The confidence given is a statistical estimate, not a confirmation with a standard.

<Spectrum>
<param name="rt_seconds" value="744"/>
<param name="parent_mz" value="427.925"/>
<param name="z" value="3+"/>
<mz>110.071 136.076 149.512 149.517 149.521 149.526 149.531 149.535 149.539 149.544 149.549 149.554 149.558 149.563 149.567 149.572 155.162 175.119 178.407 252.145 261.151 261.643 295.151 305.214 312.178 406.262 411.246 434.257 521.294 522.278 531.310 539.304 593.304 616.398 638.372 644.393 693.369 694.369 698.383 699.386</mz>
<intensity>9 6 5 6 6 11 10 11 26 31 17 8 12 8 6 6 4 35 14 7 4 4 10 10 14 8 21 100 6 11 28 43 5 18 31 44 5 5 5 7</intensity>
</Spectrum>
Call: [+304.2071]-EPLVQVHR (very strong)
Modified residues: a TMTpro tag on the N-terminus
Formula: C51[13C]7H97N15[15N]2O15
Theoretical neutral mass: 1280.7526 Da
Share of listed intensity explained: 63%
Backbone bonds with an ion: 7 of 7
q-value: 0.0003
Taxon: Homo sapiens
Precursor neutral mass: 1280.753 Da
Fragment matches: 175.119 is y1, 312.178 is y2, 411.246 is y3, 539.304 is y4, 638.372 is y5, 434.257 is b1, 531.310 is b2, 644.393 is b3, 295.151 is y2-NH3, 521.294 is y4-H2O, 522.278 is y4-NH3, 261.643 is y4-NH3++, 406.262 is a1, 616.398 is a3, 110.071 is Imm-H, 305.214 is whole tag

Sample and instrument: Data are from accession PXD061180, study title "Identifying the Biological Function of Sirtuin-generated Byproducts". This sample is of Homo sapiens origin. Sample conditions: strain: HCT116; material: cell lysate; extract: soluble fraction after 48-58 °C heat gradient; multiplexed treatments: water control, O-acetyl-ADP-ribose, ADP-ribose, nicotinamide, NAD, AMP (1 mM each). Digestion protease: trypsin. Acquisition details: instrument Orbitrap Fusion Lumos, fragmentation HCD.